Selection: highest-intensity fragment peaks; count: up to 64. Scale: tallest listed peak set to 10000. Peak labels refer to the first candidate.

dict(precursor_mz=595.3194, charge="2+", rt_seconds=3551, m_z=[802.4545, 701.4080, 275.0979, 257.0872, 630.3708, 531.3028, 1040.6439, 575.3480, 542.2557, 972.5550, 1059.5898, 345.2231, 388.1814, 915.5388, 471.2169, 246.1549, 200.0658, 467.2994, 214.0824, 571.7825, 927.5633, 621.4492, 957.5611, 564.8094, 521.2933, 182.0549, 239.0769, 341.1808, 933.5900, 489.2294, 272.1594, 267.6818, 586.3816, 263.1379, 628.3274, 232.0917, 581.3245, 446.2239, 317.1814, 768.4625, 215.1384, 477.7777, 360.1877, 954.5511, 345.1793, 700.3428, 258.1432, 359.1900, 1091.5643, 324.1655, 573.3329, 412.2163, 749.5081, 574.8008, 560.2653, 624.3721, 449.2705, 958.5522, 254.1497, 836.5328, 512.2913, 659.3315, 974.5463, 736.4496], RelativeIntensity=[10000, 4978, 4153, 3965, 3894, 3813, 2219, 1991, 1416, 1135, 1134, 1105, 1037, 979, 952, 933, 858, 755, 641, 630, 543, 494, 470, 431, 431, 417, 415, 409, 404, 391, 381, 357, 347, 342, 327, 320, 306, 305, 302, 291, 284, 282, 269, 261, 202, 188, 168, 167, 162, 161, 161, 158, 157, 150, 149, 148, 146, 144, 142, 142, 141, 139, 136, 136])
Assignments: [(246.1549, "y2"), (345.2231, "y3"), (531.3028, "y4"), (630.3708, "y5"), (701.4080, "y6"), (802.4545, "y7"), (915.5388, "y8"), (972.5550, "y9"), (1059.5898, "y10"), (275.0979, "b3"), (388.1814, "b4"), (489.2294, "b5"), (560.2653, "b6"), (659.3315, "b7"), (449.2705, "y8-H2O²⁺"), (954.5511, "y9-H2O"), (477.7777, "y9-H2O²⁺"), (521.2933, "y10-H2O²⁺"), (200.0658, "b2-H2O"), (257.0872, "b3-H2O"), (471.2169, "b5-H2O"), (542.2557, "b6-H2O"), (360.1877, "a4"), (215.1384, "internal LT"), (254.1497, "internal GLT-H2O"), (258.1432, "internal SGL"), (272.1594, "internal GLT"), (359.1900, "internal SGLT")]
Rank 1: [Carbamyl]-SSGLTAVWVAR (secure, 99%)
PTMs: carbamylation on the N-terminus | Calculated mass: 1188.6251 Da | Error: -0.7 ppm | Taxon: Homo sapiens | Measured neutral mass: 1188.624 Da

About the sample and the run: The sample was sourced from Homo sapiens. Proteins were digested with trypsin. Note that fragmentation was by HCD.